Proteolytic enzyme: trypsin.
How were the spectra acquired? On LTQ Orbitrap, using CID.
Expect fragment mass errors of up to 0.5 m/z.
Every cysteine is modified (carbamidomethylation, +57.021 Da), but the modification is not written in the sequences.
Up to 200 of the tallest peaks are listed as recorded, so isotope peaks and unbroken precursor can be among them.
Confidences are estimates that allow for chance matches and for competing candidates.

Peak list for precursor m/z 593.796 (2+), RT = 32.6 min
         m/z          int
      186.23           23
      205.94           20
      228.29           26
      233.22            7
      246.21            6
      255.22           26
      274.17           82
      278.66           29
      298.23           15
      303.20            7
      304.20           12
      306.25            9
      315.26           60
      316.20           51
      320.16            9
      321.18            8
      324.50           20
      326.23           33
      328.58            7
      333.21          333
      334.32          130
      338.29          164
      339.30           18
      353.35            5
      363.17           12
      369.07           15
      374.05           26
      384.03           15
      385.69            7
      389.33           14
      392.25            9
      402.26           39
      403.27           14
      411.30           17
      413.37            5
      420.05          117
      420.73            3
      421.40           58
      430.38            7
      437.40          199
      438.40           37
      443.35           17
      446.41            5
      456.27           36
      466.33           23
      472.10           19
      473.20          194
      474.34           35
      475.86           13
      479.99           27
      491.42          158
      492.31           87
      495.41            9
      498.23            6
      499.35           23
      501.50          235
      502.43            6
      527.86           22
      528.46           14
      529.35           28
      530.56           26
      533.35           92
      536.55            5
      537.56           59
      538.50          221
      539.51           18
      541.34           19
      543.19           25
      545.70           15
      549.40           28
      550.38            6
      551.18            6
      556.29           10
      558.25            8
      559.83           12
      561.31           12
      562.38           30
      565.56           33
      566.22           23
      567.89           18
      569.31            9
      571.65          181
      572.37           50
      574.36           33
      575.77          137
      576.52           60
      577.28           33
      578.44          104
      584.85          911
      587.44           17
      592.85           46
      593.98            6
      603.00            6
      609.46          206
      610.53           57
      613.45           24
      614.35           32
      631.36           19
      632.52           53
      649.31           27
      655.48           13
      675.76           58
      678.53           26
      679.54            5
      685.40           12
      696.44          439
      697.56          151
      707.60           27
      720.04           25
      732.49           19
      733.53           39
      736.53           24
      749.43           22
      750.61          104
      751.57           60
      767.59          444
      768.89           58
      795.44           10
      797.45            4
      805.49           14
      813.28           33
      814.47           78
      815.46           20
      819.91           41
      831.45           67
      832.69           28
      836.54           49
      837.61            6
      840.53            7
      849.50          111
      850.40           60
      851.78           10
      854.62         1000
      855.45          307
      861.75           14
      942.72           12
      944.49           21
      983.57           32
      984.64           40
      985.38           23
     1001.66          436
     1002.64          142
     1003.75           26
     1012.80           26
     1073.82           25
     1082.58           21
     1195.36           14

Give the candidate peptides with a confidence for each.
NAFSASATVYR, probability 99%

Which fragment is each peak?
ion	m/z
b2	186.23
b3-H2O	315.26
b3	333.21
y2	338.29
b4-H2O	402.26
y3	437.40
y3 13C	438.40
b5	491.42
y9(2+)	501.50
y4	538.50
y4 13C	539.51
b6	578.44
parent-H2O(2+)	584.85
y5	609.46
y5 13C	610.53
y6-H2O	678.53
y6-H2O 13C	679.54
y6	696.44
y6 13C	697.56
b8-NH3	733.53
b8 or y7-NH3	750.61
y7	767.59
b9-H2O	831.45
y8-H2O	836.54
y8-H2O 13C	837.61
b9	849.50
b9 13C	850.40
y8	854.62
y8 13C	855.45
y9-H2O	983.57
y9	1001.66
y9 13C	1002.64

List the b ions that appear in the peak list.
b2, b3, b5, b6 and b9.

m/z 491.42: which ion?
The identity of the m/z 491.42 peak is b5: the first 5 residues (NAFSA), charge 1+.

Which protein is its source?
Uncharacterized protein (ACA1_101570, L8GIX3), residues 473 to 483; the same sequence is also encoded elsewhere (other genes: 2).